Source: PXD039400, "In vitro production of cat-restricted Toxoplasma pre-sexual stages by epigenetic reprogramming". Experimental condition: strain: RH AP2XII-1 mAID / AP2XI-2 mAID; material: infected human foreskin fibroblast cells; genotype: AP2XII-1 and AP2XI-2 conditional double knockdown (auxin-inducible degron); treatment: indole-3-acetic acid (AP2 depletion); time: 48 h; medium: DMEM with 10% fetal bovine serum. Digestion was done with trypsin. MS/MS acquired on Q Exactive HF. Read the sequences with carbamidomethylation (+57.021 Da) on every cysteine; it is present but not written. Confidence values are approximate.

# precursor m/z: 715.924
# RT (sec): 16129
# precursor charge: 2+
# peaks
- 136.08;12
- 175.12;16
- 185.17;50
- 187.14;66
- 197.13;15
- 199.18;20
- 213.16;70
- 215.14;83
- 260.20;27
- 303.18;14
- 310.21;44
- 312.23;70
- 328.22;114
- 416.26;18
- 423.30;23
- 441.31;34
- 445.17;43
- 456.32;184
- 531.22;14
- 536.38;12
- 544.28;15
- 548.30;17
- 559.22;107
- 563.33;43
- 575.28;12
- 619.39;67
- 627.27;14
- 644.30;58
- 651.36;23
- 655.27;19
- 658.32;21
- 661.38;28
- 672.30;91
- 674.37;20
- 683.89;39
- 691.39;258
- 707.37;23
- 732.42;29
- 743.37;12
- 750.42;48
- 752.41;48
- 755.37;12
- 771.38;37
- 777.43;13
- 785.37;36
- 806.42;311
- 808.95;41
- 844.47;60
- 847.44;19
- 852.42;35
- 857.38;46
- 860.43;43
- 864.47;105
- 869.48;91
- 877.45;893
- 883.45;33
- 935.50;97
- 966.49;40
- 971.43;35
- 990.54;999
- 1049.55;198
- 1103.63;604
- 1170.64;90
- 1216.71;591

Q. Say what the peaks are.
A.
y1: 175.12
y2: 303.18
y3: 416.26
y4: 563.33
y5: 691.39
y6: 806.42
y7: 877.45
y8: 990.54
y9: 1103.63
y10: 1216.71
b2: 215.14
b3: 328.22
b4: 441.31
y5-17: 674.37
y7-17: 860.43
b2-18: 197.13
b3-18: 310.21
b4-18: 423.30
b5-18: 536.38
a2: 187.14

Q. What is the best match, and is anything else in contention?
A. TILLLADQFLQR, 99%

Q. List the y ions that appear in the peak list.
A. y1, y2, y3, y4, y5, y6, y7, y8, y9 and y10.

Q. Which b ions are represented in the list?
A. b2, b3 and b4.